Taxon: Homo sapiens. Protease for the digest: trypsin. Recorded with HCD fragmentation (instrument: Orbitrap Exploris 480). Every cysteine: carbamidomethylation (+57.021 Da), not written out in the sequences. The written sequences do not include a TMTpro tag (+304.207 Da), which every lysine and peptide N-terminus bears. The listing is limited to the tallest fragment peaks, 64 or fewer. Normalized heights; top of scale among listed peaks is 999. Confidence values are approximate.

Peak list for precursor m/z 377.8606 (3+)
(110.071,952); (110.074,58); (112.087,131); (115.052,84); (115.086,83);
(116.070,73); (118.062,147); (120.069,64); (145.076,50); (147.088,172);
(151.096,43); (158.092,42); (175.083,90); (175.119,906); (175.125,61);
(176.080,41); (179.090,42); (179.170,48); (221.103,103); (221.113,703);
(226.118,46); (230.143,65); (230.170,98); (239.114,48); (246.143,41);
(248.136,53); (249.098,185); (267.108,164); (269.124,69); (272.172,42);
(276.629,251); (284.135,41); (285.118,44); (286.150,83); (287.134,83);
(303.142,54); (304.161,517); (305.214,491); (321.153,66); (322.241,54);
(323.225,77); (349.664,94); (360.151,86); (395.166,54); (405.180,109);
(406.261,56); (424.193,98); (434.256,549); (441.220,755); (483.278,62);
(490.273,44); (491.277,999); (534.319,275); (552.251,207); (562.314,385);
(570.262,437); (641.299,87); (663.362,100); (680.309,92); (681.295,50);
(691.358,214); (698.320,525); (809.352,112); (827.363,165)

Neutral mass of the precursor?
Take the m/z, subtract 1.00728, multiply what remains by 3, and you get 1130.560 Da.

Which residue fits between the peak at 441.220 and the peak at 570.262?
Taking the difference yields 129.042, in agreement with glutamate (E), residue mass 129.043.

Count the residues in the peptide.
7 amino acid residues.

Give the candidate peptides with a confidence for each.
EGAEHER
Match probability: 0.99
Lower-ranked matches: none in contention

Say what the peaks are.
175.119 → y(1)
304.161 → y(2)
441.220 → y(3)
221.113 → y(3)²⁺
570.262 → y(4)
641.299 → y(5)
321.153 → y(5)²⁺
698.320 → y(6)
349.664 → y(6)²⁺
434.256 → b(1)
491.277 → b(2)
562.314 → b(3)
691.358 → b(4)
158.092 → y(1)-NH3
286.150 → y(2)-H2O
287.134 → y(2)-NH3
424.193 → y(3)-NH3
552.251 → y(4)-H2O
276.629 → y(4)-H2O²⁺
680.309 → y(6)-H2O
681.295 → y(6)-NH3
406.261 → a(1)
534.319 → a(3)
663.362 → a(4)
239.114 → int EH-CO
249.098 → int EH-H2O
267.108 → int EH
395.166 → int GAEH
110.071 → imm H
112.087 → imm R-NH3
305.214 → cleaved tag